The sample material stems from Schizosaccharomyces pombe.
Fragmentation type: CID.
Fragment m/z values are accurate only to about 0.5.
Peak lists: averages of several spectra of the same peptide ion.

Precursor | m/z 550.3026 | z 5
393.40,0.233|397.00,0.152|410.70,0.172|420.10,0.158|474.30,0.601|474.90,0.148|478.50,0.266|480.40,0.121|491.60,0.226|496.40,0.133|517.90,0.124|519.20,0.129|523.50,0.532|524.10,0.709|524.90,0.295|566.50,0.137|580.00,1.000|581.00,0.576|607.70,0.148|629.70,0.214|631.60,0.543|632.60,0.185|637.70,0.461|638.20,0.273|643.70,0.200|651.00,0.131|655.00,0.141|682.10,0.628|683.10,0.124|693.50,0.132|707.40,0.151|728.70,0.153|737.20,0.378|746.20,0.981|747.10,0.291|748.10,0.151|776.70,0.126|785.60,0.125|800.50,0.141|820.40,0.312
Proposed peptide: LPDHDELPQLVQTTLFDVGARVRK (prob. 90%)
Formula: C122H199N35O37
Explained intensity: 41%
Backbone bonds with an ion: 8 of 23
Protein match: S-phase delaying protein 2 (spd2, G2TRL7)
Species: Schizosaccharomyces pombe
Order taken from the database: L1-E6, P8-Q9, T14-D17, V18-K24
Fragment assignments: 393.40 -> y7^2 | 410.70 -> b7^2 | 523.50 -> b9^2 | 580.00 -> b10^2 | 631.60 -> y11^2 | 682.10 -> y12^2 | 693.50 -> b12^2 | 707.40 -> b6 | 746.20 -> y13^2 | 785.60 -> y7 | 820.40 -> b7